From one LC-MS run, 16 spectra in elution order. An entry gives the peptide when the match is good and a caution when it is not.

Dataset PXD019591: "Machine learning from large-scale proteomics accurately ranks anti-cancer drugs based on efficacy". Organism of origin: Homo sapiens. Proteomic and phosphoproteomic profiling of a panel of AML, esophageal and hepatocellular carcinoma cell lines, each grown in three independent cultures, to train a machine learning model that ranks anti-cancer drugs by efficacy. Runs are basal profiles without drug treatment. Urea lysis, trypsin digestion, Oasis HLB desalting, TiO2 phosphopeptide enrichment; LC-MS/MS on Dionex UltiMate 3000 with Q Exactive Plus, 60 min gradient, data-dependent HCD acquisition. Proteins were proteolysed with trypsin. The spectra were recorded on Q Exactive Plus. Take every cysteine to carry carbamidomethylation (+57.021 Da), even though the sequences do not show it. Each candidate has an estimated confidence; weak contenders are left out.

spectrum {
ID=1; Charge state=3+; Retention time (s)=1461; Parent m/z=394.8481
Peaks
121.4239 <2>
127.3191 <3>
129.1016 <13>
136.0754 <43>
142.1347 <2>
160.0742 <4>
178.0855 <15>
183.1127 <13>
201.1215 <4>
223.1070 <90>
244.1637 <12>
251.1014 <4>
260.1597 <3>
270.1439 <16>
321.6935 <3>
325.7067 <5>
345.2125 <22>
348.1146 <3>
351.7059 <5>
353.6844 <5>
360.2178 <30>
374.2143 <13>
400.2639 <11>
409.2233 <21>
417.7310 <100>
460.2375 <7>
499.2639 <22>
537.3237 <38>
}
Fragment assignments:
244.16	y2 +PK
400.26	y3 +R
537.32	y4 +H
325.71	y5^2+ +L
251.10	b2 +SY
129.10	y1-H2O
360.22	y6-H3PO4^2+
417.73	y7-H3PO4^2+
499.26	y8-H3PO4^2+
348.11	b3-H2O
223.11	a2
136.08	Imm-Y
Leading candidate: SYDS(ph)LHRPK
Certainty: 0.99

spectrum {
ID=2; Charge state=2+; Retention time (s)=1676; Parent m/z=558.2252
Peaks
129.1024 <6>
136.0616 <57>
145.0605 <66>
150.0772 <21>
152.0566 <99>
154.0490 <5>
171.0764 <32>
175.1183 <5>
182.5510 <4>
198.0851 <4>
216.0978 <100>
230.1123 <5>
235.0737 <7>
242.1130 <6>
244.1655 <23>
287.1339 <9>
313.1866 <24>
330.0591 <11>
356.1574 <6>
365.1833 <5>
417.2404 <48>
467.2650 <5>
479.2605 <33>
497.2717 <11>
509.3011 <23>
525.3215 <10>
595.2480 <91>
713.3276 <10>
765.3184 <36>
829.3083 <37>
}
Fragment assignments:
244.17	y2 +PK
595.25	y5 +PSS(ph)
829.31	y7 +SM(ox)
145.06	b2 +SG
216.10	b3 +A
287.13	b4 +A
129.10	y1-H2O
313.19	y3-H3PO4
497.27	y5-H3PO4
765.32	y7-CH4SO
198.09	b3-H2O
356.16	b5-H2O
230.11	int AAS
235.07	int SM(ox)
Leading candidate: SGAASM(ox)PSS(ph)PK
Certainty: 0.95

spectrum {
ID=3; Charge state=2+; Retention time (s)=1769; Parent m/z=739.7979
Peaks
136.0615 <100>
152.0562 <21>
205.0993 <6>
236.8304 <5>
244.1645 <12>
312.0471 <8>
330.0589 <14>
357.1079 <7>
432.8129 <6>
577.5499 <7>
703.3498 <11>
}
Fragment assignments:
244.16	y2 +PK
703.35	y6
Leading candidate: VTSSM(ox)SS(ph)PSM(ox)QPK
Certainty: 0.30
Lower-ranked matches: VTSS(ph)M(ox)SSPSM(ox)QPK (prob. 0.10); VTSSM(ox)S(ph)SPSM(ox)QPK (prob. 0.10); VTS(ph)SM(ox)SSPSM(ox)QPK (prob. 0.05); something unlisted (prob. 0.45)

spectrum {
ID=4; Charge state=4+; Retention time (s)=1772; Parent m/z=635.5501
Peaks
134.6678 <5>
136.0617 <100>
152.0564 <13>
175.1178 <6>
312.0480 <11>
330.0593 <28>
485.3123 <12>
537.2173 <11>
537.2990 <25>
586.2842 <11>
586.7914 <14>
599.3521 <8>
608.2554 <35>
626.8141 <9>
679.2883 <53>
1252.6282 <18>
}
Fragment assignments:
485.31	y5
599.35	y6 +N
1252.63	y14
626.81	y14^2+
537.22	b5
608.26	b6 +A
679.29	b7 +A
Leading candidate: RAS(ph)AAAAAGGGATGHPGGGQGAENPAGLK
Certainty: 0.60
Lower-ranked matches: something unlisted (prob. 0.40)

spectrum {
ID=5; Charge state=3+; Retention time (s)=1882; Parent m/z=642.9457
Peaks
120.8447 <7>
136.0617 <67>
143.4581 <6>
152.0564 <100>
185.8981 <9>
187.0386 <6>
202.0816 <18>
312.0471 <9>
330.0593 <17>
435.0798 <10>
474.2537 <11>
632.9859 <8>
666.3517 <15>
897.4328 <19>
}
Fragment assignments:
474.25	y4
202.08	b2 +NS
Leading candidate: NSNFSVQHPSSTS(ph)PTEK
Certainty: 0.30
Lower-ranked matches: NSNFSVQHPS(ph)STSPTEK (prob. 0.10); NSNFSVQHPSS(ph)TSPTEK (prob. 0.05); NSNFS(ph)VQHPSSTSPTEK (prob. 0.05); something unlisted (prob. 0.50)

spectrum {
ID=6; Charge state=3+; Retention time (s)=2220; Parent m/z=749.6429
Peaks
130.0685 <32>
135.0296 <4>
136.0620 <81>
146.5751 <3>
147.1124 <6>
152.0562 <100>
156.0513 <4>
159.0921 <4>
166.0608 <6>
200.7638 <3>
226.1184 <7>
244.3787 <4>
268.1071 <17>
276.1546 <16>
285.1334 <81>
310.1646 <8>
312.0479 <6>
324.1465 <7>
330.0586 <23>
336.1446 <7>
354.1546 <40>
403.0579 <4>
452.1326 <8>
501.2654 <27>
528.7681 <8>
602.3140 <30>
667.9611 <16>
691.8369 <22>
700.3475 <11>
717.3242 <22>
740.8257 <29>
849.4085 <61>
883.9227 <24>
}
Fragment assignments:
147.11	y1 +K
276.15	y2 +E
501.27	y4 +PQ
602.31	y5 +T
528.77	y9^2+
285.13	b2 +FH
452.13	b3 +S(ph)
130.07	y2-NH3^2+
849.41	y15-H3PO4^2+
354.15	b3-H3PO4
226.12	int PQ
159.09	Imm-W
Leading candidate: FHS(ph)PSTTWS(ph)PNKDTPQEK
Certainty: 0.70
Lower-ranked matches: FHS(ph)PS(ph)TTWSPNKDTPQEK (prob. 0.05); FHS(ph)PSTT(ph)WSPNKDTPQEK (prob. 0.05); something unlisted (prob. 0.20)

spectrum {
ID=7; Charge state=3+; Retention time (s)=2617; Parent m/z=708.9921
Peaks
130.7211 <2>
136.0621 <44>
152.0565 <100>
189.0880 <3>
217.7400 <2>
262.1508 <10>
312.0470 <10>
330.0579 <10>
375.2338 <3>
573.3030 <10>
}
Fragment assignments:
262.15	y2 +SR
573.30	y5 +PVD
189.09	b2 +ST
Leading candidate: STST(ph)PNVHM(ox)VSTTLPVDSR
Certainty: 0.20
Lower-ranked matches: STSTPNVHM(ox)VS(ph)TTLPVDSR (prob. 0.10); STS(ph)TPNVHM(ox)VSTTLPVDSR (prob. 0.10); STSTPNVHM(ox)VSTT(ph)LPVDSR (prob. 0.05); something unlisted (prob. 0.55)

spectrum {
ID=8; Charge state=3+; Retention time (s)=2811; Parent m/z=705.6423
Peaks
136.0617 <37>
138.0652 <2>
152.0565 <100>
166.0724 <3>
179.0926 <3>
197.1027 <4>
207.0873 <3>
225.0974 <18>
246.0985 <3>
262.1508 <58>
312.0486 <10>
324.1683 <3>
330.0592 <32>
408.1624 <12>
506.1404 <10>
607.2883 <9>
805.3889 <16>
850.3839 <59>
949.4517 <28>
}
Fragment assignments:
262.15	y2 +SR
607.29	y5 +VMD
850.38	y7 +GW
949.45	y8 +V
805.39	y14^2+
225.10	b2 +HS
506.14	b4 +S(ph)N
246.10	y4-NH3^2+
207.09	b2-H2O
408.16	b4-H3PO4
197.10	a2
324.17	int SHV
Leading candidate: HSS(ph)NPPLESHVGWVMDSR
Certainty: 0.75
Lower-ranked matches: HS(ph)SNPPLESHVGWVMDSR (prob. 0.15)

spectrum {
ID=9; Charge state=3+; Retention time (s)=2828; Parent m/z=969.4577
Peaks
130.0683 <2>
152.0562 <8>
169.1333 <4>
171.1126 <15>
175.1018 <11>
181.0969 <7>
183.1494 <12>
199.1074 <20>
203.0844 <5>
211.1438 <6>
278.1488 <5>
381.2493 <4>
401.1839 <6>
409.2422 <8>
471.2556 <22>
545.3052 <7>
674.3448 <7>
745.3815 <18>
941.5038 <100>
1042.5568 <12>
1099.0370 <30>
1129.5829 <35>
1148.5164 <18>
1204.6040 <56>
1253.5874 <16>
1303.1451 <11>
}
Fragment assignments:
545.31	y4
674.34	y5 +E
745.38	y6 +A
941.50	y8 +PV
471.26	y8^2+
1042.56	y9 +T
1129.58	y10 +S
1148.52	y21^2+
1253.59	y23^2+ +PI
203.08	b2 +MA
401.18	b4 +PT
1204.60	y23-H3PO4^2+
171.11	int VA
181.10	int PT-H2O
183.15	int PI-CO
199.11	int PT
211.14	int PI
409.24	int PTPI
Leading candidate: MAPTPIPTRS(ph)PSDSSTASTPVAEQIER
Certainty: 0.45
Lower-ranked matches: MAPTPIPTRSPSDSS(ph)TASTPVAEQIER (prob. 0.15); MAPTPIPTRSPSDS(ph)STASTPVAEQIER (prob. 0.10); MAPTPIPTRSPS(ph)DSSTASTPVAEQIER (prob. 0.10); something unlisted (prob. 0.20)

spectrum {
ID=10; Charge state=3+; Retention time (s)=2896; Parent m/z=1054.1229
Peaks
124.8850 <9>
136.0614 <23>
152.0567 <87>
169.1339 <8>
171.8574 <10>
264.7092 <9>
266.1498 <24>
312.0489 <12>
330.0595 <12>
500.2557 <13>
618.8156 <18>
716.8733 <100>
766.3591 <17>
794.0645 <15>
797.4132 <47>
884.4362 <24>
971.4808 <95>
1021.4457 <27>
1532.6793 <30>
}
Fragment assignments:
500.26	y4
797.41	y7 +PSL
884.44	y8 +S
971.48	y9 +S
618.82	y12-H3PO4^2+
716.87	y14-H3PO4^2+
1532.68	b15-H3PO4
1021.45	precursor-H3PO4^3+
Leading candidate: SLGYHGSSYS(ph)PEGVEPVS(ph)PVSSPSLTHDK
Certainty: 0.35
Lower-ranked matches: S(ph)LGYHGSSYSPEGVEPVS(ph)PVSSPSLTHDK (prob. 0.10); SLGYHGS(ph)SYSPEGVEPVS(ph)PVSSPSLTHDK (prob. 0.05); SLGYHGSS(ph)YSPEGVEPVS(ph)PVSSPSLTHDK (prob. 0.05); something unlisted (prob. 0.45)

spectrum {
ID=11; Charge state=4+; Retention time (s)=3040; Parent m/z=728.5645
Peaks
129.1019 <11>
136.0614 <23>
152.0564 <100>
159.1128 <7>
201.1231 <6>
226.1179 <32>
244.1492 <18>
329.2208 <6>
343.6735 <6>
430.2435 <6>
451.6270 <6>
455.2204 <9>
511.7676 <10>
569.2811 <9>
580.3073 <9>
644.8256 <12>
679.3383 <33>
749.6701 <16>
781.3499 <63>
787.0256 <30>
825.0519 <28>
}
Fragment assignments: -
Leading candidate: unidentified

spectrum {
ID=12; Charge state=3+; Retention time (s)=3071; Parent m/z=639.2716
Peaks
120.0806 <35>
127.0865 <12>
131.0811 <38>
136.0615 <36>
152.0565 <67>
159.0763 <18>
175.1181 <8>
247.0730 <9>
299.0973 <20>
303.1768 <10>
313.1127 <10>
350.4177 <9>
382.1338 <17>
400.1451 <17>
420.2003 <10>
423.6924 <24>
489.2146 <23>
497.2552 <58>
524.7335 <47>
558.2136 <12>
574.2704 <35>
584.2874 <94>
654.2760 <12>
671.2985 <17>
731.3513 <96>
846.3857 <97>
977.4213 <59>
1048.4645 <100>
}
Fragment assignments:
175.12	y1 +R
303.18	y3 +AG
497.26	y5 +GH
584.29	y6 +S
731.35	y7 +F
846.39	y8 +D
423.69	y8^2+
977.42	y9 +M
489.21	y9^2+
1048.46	y10 +A
524.73	y10^2+
574.27	y11^2+ +V
159.08	b2 +SA
558.21	b6-H3PO4
671.30	b7-H3PO4
131.08	a2
247.07	int MD
120.08	Imm-F
Leading candidate: SAS(ph)DNTLVAMDFSGHAGR
Certainty: 0.60
Lower-ranked matches: SASDNT(ph)LVAMDFSGHAGR (prob. 0.30)

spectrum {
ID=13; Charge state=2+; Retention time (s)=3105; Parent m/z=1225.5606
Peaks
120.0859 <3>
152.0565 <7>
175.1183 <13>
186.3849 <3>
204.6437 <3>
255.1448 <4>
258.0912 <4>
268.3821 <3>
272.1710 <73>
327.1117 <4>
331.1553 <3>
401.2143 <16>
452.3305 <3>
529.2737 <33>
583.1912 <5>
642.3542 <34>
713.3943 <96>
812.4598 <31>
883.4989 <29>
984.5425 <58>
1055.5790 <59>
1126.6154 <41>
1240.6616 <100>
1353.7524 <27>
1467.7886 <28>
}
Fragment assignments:
175.12	y1 +R
272.17	y2 +P
401.21	y3 +E
529.27	y4 +Q
642.35	y5 +L
713.39	y6 +A
812.46	y7 +V
883.50	y8 +A
984.54	y9 +T
1055.58	y10 +A
1126.62	y11 +A
1240.66	y12 +N
1353.75	y13 +I
1467.79	y14 +N
331.16	b4
255.14	y2-NH3
258.09	int PC
Leading candidate: ASTAS(ph)PCNNNINAATAVALQEPR
Certainty: 0.95

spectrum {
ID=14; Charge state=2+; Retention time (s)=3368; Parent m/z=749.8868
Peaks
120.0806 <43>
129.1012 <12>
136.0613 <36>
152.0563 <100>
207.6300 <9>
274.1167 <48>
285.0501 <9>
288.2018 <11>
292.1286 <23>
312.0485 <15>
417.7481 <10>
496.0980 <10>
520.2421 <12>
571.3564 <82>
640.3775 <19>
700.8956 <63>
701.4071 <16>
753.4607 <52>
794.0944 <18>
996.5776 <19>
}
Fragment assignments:
288.20	y2 +LR
571.36	y5 +PSV
292.13	b3 +GSF
520.24	b5 +LD
640.38	y6-H3PO4
753.46	y7-H3PO4
996.58	y9-H3PO4
274.12	b3-H2O
700.90	precursor-H3PO4^2+
120.08	Imm-F
Leading candidate: GSFLDKIS(ph)PSVLR
Certainty: 0.99

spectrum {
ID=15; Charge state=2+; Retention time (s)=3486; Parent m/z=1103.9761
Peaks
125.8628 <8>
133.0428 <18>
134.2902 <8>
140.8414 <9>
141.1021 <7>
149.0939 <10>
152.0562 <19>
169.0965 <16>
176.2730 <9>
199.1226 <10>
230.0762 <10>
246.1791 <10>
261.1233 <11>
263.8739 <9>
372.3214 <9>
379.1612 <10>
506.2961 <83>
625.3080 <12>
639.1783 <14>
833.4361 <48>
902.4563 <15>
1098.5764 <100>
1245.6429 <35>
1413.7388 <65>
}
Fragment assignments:
246.18	y2 +VK
506.30	y4 +PY
833.44	y7 +PET
902.46	y8-H3PO4
1098.58	y10-H3PO4
1245.64	y11-H3PO4
1413.74	y13-H3PO4
141.10	int PA-CO
169.10	int PA
261.12	int PY
133.04	Imm-C(cam)
Leading candidate: ESMCSTPAFPVS(ph)PETPYVK
Certainty: 0.90

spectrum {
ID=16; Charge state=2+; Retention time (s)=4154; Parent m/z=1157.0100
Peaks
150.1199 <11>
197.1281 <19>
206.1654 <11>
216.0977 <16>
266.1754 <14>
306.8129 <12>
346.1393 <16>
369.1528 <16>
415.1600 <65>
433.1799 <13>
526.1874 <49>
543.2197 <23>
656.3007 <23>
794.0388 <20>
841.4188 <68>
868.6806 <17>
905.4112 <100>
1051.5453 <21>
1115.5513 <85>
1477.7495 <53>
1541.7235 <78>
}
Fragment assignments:
905.41	y8
1115.55	y10 +PL
1541.72	y14
216.10	b2 +QS
841.42	y8-CH4SO
Leading candidate: QSS(ph)FEIPDDVPLPAGWEM(ox)AK
Certainty: 0.50
Lower-ranked matches: QS(ph)SFEIPDDVPLPAGWEM(ox)AK (prob. 0.10); something unlisted (prob. 0.40)